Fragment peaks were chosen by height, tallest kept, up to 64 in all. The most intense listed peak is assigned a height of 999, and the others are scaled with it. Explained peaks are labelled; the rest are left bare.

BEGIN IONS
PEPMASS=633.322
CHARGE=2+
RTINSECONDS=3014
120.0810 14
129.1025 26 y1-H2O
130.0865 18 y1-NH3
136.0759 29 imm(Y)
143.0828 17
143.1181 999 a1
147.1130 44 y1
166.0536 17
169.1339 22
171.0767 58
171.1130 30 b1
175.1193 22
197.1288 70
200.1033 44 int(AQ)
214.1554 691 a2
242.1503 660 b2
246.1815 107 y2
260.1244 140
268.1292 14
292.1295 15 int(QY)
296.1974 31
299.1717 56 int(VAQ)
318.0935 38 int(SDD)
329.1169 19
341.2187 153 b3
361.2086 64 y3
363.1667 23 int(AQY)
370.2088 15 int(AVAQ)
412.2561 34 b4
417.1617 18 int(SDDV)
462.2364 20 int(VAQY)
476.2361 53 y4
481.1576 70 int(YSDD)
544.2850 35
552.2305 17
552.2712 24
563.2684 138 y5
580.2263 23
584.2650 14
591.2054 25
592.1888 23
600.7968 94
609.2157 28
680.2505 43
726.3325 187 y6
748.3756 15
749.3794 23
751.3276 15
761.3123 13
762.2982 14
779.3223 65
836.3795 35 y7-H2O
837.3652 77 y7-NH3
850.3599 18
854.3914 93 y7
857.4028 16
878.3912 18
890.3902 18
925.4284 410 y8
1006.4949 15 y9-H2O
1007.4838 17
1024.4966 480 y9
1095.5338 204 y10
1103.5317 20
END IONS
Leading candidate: (cam)-IAVAQYSDDVK [0.80]

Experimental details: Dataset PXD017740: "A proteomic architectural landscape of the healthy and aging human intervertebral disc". Derived from Homo sapiens. Sample details: material: intervertebral disc; extract: 4M guanidine hydrochloride extract, tryptic peptides; fraction: high pH reversed-phase fraction 2. The protease used was trypsin. Tandem mass spectra were obtained on Orbitrap Fusion Lumos by means of HCD fragmentation.